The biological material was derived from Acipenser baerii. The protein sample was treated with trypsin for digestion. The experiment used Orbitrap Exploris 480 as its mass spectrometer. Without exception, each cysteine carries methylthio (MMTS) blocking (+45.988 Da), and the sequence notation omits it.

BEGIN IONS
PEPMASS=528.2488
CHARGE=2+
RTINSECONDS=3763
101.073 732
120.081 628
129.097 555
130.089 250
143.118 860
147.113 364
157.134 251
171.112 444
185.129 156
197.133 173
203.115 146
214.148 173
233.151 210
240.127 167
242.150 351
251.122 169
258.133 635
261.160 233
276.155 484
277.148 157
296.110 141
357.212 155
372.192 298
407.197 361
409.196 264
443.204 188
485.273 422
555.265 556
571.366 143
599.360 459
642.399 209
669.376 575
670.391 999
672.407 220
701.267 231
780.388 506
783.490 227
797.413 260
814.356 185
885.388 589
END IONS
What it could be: {"AVALEEFCK": "99%"}
Explained intensity: 28% | Bond coverage: 5 of 8 | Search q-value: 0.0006 | Precursor neutral mass: 1054.483 Da | Order not shown by the fragments: A1-V2, E5-F7
Annotation:
ion	m/z
y1 +K	147.113
y2 +C	296.110
y5 +EEF	701.267
y6 +L	814.356
y7 +A	885.388
y7^2+	443.204
b2 +AV	171.112
b3 +A	242.150
a2	143.118
immonium F	120.081